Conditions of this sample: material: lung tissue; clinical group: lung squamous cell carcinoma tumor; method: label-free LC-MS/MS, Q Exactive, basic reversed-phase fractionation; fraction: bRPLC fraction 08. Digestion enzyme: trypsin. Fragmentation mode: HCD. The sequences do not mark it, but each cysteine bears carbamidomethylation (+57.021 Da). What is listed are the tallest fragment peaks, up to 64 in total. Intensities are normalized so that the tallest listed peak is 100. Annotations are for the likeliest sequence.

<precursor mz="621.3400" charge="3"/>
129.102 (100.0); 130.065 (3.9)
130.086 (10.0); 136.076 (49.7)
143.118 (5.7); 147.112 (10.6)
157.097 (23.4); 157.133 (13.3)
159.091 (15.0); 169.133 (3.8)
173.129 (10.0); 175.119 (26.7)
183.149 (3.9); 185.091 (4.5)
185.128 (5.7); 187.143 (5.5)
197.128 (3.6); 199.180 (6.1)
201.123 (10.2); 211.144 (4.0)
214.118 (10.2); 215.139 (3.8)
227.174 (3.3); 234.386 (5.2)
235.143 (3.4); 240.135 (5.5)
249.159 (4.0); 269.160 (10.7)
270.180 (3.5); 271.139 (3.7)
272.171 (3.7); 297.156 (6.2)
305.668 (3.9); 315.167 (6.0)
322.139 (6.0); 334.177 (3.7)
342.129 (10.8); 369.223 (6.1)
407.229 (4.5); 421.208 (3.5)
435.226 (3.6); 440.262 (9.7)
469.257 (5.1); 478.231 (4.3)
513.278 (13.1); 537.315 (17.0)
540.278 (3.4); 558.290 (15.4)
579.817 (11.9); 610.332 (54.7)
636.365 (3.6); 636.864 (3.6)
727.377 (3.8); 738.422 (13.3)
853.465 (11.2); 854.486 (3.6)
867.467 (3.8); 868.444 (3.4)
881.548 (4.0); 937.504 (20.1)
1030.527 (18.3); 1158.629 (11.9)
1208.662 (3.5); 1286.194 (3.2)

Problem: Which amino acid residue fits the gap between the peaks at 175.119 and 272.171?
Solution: For a gap of 97.052, the match is proline (P), with residue mass 97.053.

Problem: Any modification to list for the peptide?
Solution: Yes, namely carbamylation on the N-terminus.

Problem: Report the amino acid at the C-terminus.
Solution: Arginine (R)

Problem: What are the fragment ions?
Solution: 175.119: y1 +R | 272.171: y2 +P | 369.223: y3 +P | 513.278: y5 +GS | 610.332: y6 +P | 305.668: y6++ | 738.422: y7 +K | 867.467: y8 +E | 1030.527: y9 +Y | 1158.629: y10 +K | 579.817: y10++ | 636.365: y11++ +I | 853.465: y15++ | 157.097: b1 +[Carbamyl]-I | 315.167: b3 +TG | 478.231: b4 +Y | 240.135: b2-H2O | 297.156: b3-H2O | 129.102: a1 | 185.091: int SP | 199.180: int II-CO | 227.174: int II | 322.139: int TGY | 334.177: int GYI | 421.208: int KYE | 435.226: int TGYI | 136.076: immonium Y | 636.864: y11++ isotope

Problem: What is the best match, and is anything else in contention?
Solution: [Carbamyl]-ITGYIIKYEKPGSPPR
Match probability: 0.90